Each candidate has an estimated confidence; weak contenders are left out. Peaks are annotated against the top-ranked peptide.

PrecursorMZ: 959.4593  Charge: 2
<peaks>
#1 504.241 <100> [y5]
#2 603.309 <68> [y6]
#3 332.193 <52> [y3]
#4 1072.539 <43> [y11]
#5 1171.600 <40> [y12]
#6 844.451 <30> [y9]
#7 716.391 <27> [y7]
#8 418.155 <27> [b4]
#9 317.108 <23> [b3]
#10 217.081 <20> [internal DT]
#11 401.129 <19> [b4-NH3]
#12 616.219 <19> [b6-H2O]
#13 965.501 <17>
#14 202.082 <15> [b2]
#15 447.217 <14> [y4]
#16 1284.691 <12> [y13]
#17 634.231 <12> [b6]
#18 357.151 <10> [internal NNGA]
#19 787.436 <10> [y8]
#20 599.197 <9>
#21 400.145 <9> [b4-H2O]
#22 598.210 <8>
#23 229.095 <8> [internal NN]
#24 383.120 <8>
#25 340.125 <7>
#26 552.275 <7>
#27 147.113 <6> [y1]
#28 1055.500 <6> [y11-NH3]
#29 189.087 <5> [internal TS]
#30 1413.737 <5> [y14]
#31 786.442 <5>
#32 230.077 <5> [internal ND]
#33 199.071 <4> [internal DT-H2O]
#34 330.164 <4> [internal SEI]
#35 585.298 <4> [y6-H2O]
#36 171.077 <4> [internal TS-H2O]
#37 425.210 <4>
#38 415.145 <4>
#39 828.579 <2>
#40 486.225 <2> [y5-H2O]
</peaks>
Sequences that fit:
1. SNDTSEIVNNGAIVGDGQK (99%)
PTMs: none
Theoretical neutral mass: 1916.9076 Da
Bond coverage: 15 of 18
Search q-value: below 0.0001

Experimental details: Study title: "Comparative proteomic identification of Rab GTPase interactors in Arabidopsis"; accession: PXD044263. Sample: Arabidopsis thaliana. Sample conditions: strain: Col-0; material: roots; treatment: naphthyl acetic acid; dose: 5 µM; time: 3 days after treatment (17 days growth); medium: 0.3x Murashige and Skoog, 1% sucrose, liquid; extract: anti-GFP co-immunoprecipitation of crosslinked microsomes. The digestion used trypsin. Data were collected on Q Exactive.